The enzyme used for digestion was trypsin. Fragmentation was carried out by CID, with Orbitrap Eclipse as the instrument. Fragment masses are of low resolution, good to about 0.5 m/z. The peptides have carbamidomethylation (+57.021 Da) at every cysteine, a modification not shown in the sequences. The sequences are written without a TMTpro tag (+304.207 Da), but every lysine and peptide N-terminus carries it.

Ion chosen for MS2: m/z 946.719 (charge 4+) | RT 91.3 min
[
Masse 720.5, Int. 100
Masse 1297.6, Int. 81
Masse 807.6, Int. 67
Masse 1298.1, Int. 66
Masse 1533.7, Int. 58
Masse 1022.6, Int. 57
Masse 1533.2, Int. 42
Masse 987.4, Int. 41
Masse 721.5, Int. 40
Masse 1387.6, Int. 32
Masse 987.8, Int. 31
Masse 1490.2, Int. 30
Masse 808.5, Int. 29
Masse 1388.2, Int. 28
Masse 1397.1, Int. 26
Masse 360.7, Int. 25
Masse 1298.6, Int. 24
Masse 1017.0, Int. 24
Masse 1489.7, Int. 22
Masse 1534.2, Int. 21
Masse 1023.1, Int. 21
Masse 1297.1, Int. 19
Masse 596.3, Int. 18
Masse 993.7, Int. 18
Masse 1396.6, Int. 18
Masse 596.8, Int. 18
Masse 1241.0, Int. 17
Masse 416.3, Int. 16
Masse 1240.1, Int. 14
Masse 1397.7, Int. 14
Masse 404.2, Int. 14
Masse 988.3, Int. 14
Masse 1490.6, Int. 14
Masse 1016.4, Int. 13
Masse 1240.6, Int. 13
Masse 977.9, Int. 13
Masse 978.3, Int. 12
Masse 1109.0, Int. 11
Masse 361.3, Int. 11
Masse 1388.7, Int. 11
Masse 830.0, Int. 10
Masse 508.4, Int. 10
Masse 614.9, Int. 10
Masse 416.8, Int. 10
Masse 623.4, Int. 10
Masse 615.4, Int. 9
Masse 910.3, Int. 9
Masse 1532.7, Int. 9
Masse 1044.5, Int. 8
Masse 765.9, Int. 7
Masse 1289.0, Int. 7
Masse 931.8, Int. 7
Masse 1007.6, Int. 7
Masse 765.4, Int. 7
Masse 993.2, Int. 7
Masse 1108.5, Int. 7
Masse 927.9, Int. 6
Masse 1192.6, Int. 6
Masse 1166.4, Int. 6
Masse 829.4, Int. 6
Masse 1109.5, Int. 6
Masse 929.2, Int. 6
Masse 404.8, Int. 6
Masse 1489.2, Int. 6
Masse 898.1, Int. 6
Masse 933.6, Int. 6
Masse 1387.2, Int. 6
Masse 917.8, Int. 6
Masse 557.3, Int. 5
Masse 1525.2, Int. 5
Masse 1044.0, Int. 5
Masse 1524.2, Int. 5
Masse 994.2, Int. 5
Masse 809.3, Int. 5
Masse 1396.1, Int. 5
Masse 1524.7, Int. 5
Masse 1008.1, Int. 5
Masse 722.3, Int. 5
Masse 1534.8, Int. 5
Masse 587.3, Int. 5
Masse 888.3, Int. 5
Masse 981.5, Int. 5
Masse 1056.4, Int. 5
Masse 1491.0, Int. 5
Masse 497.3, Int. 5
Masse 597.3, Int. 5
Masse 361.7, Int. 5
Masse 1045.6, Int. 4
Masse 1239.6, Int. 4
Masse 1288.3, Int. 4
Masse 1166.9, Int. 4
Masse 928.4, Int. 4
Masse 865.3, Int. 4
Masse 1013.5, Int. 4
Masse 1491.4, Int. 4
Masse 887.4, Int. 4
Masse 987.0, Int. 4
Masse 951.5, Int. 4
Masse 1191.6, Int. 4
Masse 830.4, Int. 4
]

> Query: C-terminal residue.
Lysine (K).

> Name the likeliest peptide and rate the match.
RVTGLPGQDGPFQDGAWEDFDPTWSPDGK (almost certain, 99%)

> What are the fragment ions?
360.7 (y4(2+)); 416.3 (b5(2+)); 508.4 (y2); 596.3 (y8(2+)); 614.9 (b9(2+)); 623.4 (y3); 720.5 (y4); 721.5 (y4 13C); 807.6 (y5); 808.5 (y5 13C); 977.9 (y14(2+)); 993.7 (y6); 1044.5 (b17(2+)); 1109.0 (b18(2+)); 1166.4 (b19(2+)); 1191.6 (y8); 1240.1 (b20(2+)); 1297.6 (b21(2+)); 1396.6 (b23(2+)); 1489.7 (b24(2+)); 1533.2 (b25(2+)); 1533.7 (y25(2+))